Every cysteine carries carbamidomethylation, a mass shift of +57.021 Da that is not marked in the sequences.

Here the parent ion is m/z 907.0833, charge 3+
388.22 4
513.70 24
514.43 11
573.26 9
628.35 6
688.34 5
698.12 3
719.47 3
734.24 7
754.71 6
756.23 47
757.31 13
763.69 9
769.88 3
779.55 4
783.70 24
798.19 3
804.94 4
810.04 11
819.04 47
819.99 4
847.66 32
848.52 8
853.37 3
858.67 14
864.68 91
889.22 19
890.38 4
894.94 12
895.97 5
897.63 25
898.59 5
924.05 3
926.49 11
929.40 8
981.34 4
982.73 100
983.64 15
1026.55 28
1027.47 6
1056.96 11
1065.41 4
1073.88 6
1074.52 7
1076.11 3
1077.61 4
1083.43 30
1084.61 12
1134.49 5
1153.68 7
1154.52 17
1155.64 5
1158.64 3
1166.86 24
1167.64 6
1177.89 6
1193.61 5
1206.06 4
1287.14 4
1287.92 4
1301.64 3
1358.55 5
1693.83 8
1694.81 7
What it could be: not identified
Measured neutral mass: 2718.228 Da

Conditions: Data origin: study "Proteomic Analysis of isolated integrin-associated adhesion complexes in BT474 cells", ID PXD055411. The sample originates from Homo sapiens. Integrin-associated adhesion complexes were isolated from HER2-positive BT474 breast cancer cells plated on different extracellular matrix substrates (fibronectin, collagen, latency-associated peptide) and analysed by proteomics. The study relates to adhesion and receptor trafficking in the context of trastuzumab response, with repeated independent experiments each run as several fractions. Experimental condition: strain: BT474; material: isolated integrin-associated adhesion complexes. Spectra from LTQ FT. Fragment tolerance: 0.5 m/z.